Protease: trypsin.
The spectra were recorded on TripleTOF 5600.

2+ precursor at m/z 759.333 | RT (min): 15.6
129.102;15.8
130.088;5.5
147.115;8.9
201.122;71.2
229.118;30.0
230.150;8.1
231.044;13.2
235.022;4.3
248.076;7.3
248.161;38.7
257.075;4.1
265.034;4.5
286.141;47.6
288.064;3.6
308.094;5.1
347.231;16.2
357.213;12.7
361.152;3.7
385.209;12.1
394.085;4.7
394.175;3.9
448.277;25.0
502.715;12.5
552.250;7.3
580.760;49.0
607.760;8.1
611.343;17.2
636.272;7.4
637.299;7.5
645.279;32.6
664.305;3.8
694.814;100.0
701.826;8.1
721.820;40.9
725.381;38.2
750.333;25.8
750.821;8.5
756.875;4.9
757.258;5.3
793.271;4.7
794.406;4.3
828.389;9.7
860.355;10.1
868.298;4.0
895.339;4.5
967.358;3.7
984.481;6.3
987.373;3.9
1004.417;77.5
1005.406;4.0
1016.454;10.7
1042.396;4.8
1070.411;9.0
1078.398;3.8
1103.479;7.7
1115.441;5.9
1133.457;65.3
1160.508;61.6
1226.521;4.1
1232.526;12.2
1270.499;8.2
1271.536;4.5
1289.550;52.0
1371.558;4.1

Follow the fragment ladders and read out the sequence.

The uncharged mass of the precursor at m/z 759.333 (2+) is 1516.651 Da.

y ions, from the C-terminus, starting at water plus a proton (19.018):
y1 147.115: +128.097 = K
y2 248.161: +101.046 = T
y3 347.231: +99.070 = V
y4 448.277: +101.046 = T
y5 611.343: +163.066 = Y
y6 725.381: +114.038 = N
y7 1133.457: +408.076 = C(+305.07)
y8 1232.526: +99.069 = V
y9 1289.550: +57.024 = G
Remainder from the last y ion to MH+: 228.11 = possibly D + L/I, or E + V, or M + P

The b-ion series, read from the N-terminus, with a start of 1.007 (one proton):
b2 229.118: +228.111 = possibly D + L/I, or E + V, or M + P
b3 286.141: +57.023 = G
b4 385.209: +99.068 = V
b5 793.271: +408.062 = C(+305.07)
b? 1270.499: +477.228 = residues left unassigned
b? 1371.558: +101.059 = T
Last b -> MH+ - H2O (whole peptide): 128.09 = K

Together the steps give [gap 228.111]GVC[+305.0682]NYTVTK, with each open stretch written as its mass.

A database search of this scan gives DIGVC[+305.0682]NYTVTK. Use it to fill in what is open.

- DI: calculated 228.111, observed 228.111
The whole peptide comes to 1516.654 Da, against 1516.651 measured.

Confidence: very likely, 90%
Explained peaks: 147.115 -> y1; 248.161 -> y2; 347.231 -> y3; 448.277 -> y4; 611.343 -> y5; 725.381 -> y6; 1133.457 -> y7; 1232.526 -> y8; 1289.550 -> y9; 645.279 -> y9++; 701.826 -> y10++; 229.118 -> b2; 286.141 -> b3; 385.209 -> b4; 793.271 -> b5; 1070.411 -> b7; 1270.499 -> b9; 1371.558 -> b10; 129.102 -> y1-H2O; 130.088 -> y1-NH3; 230.150 -> y2-H2O; 1115.441 -> y7-H2O; 607.760 -> y8-H2O++; 1271.536 -> y9-H2O; 636.272 -> y9-H2O++; 201.122 -> a2; 357.213 -> a4; 1042.396 -> a7; 750.333 -> p-H2O++; 750.821 -> p-NH3++